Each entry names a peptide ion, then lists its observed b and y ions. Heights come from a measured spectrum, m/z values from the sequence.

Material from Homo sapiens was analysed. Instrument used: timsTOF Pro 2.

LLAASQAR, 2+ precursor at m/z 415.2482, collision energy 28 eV
227.175|22 [b2] 246.156|24 [y2] 298.213|18 [b3]
461.247|23 [y4] 532.284|35 [y5] 603.321|100 [y6]
716.405|22 [y7]

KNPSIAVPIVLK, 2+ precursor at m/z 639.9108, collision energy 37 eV
243.145|16 [b2] 260.197|29 [y2] 340.198|26 [b3]
359.265|58 [y3] 427.230|24 [b4] 540.314|27 [b5]
569.402|100 [y5] 611.351|43 [b6] 668.471|26 [y6]
710.420|32 [b7] 739.508|34 [y7] 807.472|15 [b8]
852.592|35 [y8] 920.556|18 [b9] 939.624|42 [y9]
1019.625|26 [b10] 1036.677|45 [y10] 1132.709|23 [b11]
1150.719|20 [y11]

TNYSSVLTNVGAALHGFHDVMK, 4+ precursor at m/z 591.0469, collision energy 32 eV
278.153|34 [y2] 315.157|47 [y5^2] 379.161|98 [b3]
485.732|50 [y8^2] 492.249|48 [y4] 553.225|29 [b5]
613.311|100 [y11^2] 629.308|46 [y5] 641.822|64 [y12^2]
652.294|69 [b6] 691.356|32 [y13^2] 748.377|64 [y14^2]
765.378|36 [b7] 776.376|47 [y6] 798.901|53 [y15^2]
833.397|56 [y7] 855.443|50 [y16^2] 866.425|30 [b8]
904.977|10 [y17^2] 970.456|29 [y8] 980.468|33 [b9]
992.009|46 [y19^2] 1083.540|44 [y9] 1136.558|34 [b11]
1154.578|17 [y10] 1225.615|25 [y11] 1282.636|11 [y12]

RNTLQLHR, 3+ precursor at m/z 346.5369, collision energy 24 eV
271.151|63 [b2] 312.178|71 [y2] 372.199|49 [b3]
425.262|86 [y3] 441.251|34 [y7^2] 485.283|33 [b4]
553.320|100 [y4] 613.342|42 [b5] 666.405|26 [y5]
726.426|21 [b6] 881.495|34 [y7]

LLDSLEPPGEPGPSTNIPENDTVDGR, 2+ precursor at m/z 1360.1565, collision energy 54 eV
542.318|82 [b5] 671.361|100 [b6] 768.414|56 [b7]
905.396|61 [y8] 1668.782|20 [y16]

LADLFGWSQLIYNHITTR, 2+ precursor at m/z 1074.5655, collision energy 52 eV
377.214|78 [y3] 413.239|39 [b4] 490.298|100 [y4]
560.308|24 [b5] 627.357|68 [y5] 741.400|65 [y6]
803.409|84 [b7] 890.441|64 [b8] 904.464|59 [y7]
1017.548|40 [y8] 1018.499|17 [b9] 1258.690|41 [y10]
1345.722|42 [y11]

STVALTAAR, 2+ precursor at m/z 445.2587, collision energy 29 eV
288.155|45 [b3] 418.241|28 [y4] 531.325|52 [y5]
573.324|9 [b6] 602.362|100 [y6] 701.430|36 [y7]
802.478|11 [y8]

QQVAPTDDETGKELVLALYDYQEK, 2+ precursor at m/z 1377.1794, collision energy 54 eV
567.277|41 [y4] 625.330|47 [b6] 682.304|57 [y5]
1029.489|100 [y8] 1142.573|68 [y9]